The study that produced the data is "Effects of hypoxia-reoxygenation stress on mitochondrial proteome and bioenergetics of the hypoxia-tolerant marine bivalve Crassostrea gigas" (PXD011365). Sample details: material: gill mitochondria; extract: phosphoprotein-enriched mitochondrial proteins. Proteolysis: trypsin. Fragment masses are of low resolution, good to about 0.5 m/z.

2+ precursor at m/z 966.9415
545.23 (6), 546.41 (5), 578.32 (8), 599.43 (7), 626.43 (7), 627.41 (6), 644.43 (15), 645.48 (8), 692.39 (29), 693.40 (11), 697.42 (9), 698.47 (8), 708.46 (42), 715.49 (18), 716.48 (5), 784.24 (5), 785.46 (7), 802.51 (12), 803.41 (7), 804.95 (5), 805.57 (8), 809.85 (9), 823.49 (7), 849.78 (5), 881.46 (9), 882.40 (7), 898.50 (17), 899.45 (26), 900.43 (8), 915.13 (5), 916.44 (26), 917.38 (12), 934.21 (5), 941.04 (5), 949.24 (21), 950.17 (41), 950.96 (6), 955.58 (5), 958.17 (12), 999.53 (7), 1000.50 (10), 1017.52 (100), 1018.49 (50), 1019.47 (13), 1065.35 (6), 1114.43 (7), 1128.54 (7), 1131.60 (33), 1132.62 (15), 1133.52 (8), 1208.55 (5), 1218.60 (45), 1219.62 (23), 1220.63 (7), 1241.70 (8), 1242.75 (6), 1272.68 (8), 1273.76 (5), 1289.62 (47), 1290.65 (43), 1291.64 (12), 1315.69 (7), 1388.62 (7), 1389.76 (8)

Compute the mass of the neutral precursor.
1931.868 Da, which is the difference m/z − 1.00728 multiplied by 2.

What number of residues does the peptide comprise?
Length: 18 residues.

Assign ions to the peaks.
y5 578.32
y6 +N 692.39
y7 +L 805.57
y9 +PD 1017.52
y10 +N 1131.60
y11 +S 1218.60
y12 +A 1289.62
b5 545.23
b6 +V 644.43
b7 +A 715.49
b8 +S 802.51
b9 +N 916.44
b11 +PD 1128.54
b12 +L 1241.70
y9-H2O 999.53
y9-NH3 1000.50
y12-NH3 1272.68
b6-H2O 626.43
b7-H2O 697.42
b8-NH3 785.46
b9-H2O 898.50
b9-NH3 899.45
parent-H2O^2 958.17
y6 13C 693.40
b7 13C 716.48
b8 13C 803.41
b9-NH3 13C 900.43
b9 13C 917.38
y9 13C 1018.49
y10 13C 1132.62
y11 13C 1219.62
b12 13C 1242.75
y12-NH3 13C 1273.76
y12 13C 1290.65

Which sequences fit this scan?
SDINDVASNPDLNTNESK
Chance of being right: 99%
Could also be: none close

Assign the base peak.
The peak at m/z 1017.52 is the ion y9, which here means the last 9 residues (PDLNTNESK), charge 1+.

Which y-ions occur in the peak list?
y5, y6, y7, y9, y10, y11 and y12.

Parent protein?
BCAS3 microtubule associated cell migration factor (A0A8W8JVC3), residues 63 to 80 (not unique: other genes encoding it, 3).

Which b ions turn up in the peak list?
b5, b6, b7, b8, b9, b11 and b12.